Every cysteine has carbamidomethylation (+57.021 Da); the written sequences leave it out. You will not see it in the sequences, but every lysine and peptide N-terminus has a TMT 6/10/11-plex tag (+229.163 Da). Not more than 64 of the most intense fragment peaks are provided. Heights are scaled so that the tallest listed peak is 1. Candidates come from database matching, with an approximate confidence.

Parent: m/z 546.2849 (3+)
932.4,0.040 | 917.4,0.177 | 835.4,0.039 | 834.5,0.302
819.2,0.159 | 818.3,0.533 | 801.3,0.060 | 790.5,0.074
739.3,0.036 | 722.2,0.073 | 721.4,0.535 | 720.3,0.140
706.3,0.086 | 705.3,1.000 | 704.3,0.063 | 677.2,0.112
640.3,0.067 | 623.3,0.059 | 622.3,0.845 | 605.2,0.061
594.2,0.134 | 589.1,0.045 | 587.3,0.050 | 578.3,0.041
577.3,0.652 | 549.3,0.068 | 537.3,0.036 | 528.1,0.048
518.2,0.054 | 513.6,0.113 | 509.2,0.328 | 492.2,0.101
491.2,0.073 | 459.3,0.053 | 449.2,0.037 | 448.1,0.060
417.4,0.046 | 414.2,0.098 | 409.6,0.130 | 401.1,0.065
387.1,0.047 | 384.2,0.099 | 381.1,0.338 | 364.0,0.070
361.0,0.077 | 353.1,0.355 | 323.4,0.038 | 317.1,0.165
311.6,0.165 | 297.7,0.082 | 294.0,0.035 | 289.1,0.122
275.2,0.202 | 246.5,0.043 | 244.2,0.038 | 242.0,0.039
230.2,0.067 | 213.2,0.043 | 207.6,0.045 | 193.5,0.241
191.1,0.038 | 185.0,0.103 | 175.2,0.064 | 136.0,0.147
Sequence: SPYQLVLQHS[Phospho]R, probability 0.99
Species: Homo sapiens
Neutral mass: 1635.833 Da
Ions assigned: 705.3 [b(4)], 622.3 [y(5)-H3PO4], 577.3 [b(3)], 818.3 [b(5)], 353.1 [b(4)++], 381.1 [y(3)-H3PO4], 509.2 [y(4)-H3PO4], 917.4 [b(6)], 311.6 [y(5)-H3PO4++ or y(7)+++], 317.1 [b(1)], 136.0 [imm(Y)], 720.3 [y(5)], 409.6 [b(5)++], 289.1 [a(1)], 513.6 [prec-H3PO4+++], 677.2 [a(4)], 414.2 [b(2)], 706.3 [b(4) isotope], 623.3 [y(5)-H3PO4 isotope], 459.3 [b(6)++], 589.1 [y(4)-H2O], 578.3 [b(3) isotope], 932.4 [y(7)], 191.1 [y(3)-H3PO4++], 244.2 [y(2)-H3PO4]

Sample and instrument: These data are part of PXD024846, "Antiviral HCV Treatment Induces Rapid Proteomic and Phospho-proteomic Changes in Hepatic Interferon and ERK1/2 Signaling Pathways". Sample from Homo sapiens. Measurements were performed with Orbitrap Fusion as the instrument. MS2 resolution: low (0.5 m/z tolerance).